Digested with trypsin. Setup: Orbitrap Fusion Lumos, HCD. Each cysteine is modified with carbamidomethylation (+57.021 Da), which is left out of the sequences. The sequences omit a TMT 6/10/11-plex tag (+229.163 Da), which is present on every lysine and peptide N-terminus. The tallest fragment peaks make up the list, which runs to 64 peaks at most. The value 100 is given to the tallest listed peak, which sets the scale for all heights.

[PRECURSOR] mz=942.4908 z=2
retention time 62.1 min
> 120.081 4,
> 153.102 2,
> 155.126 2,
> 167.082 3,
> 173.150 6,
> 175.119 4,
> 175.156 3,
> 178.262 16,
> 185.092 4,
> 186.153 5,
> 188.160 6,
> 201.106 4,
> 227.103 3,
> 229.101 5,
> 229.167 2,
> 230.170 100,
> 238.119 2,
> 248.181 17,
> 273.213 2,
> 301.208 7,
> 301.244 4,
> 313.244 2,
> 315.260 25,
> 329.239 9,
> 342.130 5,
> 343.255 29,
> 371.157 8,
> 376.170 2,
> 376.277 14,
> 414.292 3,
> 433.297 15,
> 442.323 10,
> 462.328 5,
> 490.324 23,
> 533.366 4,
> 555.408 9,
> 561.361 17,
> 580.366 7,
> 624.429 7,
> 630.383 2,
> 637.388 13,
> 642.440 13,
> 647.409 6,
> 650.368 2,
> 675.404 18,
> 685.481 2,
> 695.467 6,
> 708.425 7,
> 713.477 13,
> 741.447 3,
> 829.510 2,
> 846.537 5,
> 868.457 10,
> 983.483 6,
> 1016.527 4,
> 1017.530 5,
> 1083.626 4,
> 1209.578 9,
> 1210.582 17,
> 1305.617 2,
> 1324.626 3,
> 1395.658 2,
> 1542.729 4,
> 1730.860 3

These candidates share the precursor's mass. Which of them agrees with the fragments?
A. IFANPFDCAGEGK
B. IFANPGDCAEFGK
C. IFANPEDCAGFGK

IFANPEDCAGFGK, listed as C. Tally of matched b and y ions: 7 for A, 8 for B and 13 for C.

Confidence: firm
Peak annotations: [(120.081, "imm(F)"), (230.170, "cleaved tag"), (315.260, "a1"), (342.130, "int. PED"), (343.255, "b1"), (376.277, "y1"), (433.297, "y2"), (462.328, "a2"), (490.324, "b2"), (533.366, "a3"), (561.361, "b3"), (580.366, "y3"), (637.388, "y4"), (647.409, "a4"), (675.404, "b4"), (708.425, "y5"), (868.457, "y6"), (983.483, "y7"), (1016.527, "b7"), (1017.530, "b7 M+1"), (1209.578, "y9"), (1305.617, "y10-H2O")]